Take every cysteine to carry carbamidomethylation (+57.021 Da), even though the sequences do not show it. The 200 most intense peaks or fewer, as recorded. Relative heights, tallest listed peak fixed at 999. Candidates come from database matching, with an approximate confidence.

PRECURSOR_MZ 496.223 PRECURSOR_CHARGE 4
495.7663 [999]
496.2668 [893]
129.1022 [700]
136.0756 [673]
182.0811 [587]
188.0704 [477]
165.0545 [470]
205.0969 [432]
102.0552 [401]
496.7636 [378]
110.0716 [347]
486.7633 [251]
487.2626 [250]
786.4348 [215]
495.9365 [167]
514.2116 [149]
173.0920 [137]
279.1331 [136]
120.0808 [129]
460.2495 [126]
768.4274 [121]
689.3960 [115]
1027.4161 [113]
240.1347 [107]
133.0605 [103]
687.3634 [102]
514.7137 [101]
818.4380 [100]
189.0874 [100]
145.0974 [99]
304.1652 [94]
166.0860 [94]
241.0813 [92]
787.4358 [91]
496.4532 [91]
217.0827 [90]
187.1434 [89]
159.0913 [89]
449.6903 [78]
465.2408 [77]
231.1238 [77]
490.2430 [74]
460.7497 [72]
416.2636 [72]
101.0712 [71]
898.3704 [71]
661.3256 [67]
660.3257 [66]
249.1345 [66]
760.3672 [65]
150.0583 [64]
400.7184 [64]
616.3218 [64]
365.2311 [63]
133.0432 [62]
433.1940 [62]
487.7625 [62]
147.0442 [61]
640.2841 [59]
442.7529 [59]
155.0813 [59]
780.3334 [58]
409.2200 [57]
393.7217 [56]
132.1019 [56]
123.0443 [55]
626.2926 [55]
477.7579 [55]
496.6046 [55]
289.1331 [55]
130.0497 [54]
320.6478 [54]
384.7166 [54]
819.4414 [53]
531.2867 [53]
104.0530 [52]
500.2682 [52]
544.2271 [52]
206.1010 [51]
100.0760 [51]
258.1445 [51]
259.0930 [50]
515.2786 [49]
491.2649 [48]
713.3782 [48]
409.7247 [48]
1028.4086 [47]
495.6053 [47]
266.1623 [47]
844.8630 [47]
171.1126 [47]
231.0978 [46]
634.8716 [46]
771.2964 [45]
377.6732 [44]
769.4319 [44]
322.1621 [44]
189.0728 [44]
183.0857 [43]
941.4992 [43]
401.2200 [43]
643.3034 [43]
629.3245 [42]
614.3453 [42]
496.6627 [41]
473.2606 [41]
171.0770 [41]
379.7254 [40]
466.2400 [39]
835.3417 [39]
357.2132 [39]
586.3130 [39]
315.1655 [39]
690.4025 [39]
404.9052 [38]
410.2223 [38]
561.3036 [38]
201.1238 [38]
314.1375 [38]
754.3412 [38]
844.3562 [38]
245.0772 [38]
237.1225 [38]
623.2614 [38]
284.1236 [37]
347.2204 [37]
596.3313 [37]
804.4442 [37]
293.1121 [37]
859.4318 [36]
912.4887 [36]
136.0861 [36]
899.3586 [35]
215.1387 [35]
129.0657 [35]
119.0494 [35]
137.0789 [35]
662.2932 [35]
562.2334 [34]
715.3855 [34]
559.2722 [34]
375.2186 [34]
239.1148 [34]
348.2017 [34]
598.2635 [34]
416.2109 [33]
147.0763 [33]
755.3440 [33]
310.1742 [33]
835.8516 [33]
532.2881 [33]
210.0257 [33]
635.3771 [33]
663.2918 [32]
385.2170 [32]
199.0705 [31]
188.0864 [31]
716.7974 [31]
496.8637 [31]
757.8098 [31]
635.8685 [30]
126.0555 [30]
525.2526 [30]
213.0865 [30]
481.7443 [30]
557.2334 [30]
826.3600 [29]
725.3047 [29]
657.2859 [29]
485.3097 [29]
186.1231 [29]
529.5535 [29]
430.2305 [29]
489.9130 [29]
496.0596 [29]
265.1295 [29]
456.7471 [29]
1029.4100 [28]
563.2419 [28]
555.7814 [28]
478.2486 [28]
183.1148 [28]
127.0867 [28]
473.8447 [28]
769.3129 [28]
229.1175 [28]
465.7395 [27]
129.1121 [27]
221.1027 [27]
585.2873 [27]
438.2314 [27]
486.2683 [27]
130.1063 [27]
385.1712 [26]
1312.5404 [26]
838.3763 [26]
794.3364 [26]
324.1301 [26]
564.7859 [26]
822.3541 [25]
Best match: KHVCDEEEVEGHHTIY
Conf.: fairly confident, 90%
Mods: only the fixed ones
Molecular formula: C84H124N24O30S
Share of listed intensity explained: 21%
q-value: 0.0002
Protein match: Electrogenic sodium bicarbonate cotransporter 1 (SLC4A4, Q9Y6R1)
Position in protein: 15-30
Neutral mass: 1980.863 Da
Peak identities: immonium E (102.06), immonium H (110.07), immonium C(cam) (133.04), immonium Y (136.08), immonium Y+i (137.08), y1 (182.08), y1+i (183.09), b2-17 (249.13), b2 (266.16), b5^2 (320.65), int(EGH) (324.13), b3-18 (347.22), b3-17 (348.20), b3 (365.23), b6^2 (385.17), int(GHHT) (433.19), b7^2 (449.69), b8^2 (514.21), b8^2+i (514.71), b4 (525.25), b13^3 (529.55), y10-18^2 (598.26), b5-17 (623.26), b5 (640.28), b12-17^2 (716.80), b12^2 (725.30), y7-18 (838.38), b14^2 (844.36), b14^2+i (844.86), b7 (898.37), b8 (1027.42), b11 (1312.54)

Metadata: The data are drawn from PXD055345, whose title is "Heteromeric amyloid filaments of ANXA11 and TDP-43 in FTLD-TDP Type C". Sample from Homo sapiens. Experimental condition: material: prefrontal cortex, sarkosyl-insoluble filament extract; clinical group: FTLD-TDP type C; extract: sarkosyl-insoluble, chymotrypsin digest; fraction: 1. For digestion, chymotrypsin was used. The instrument in this experiment was Q Exactive Plus; ions were fragmented by HCD.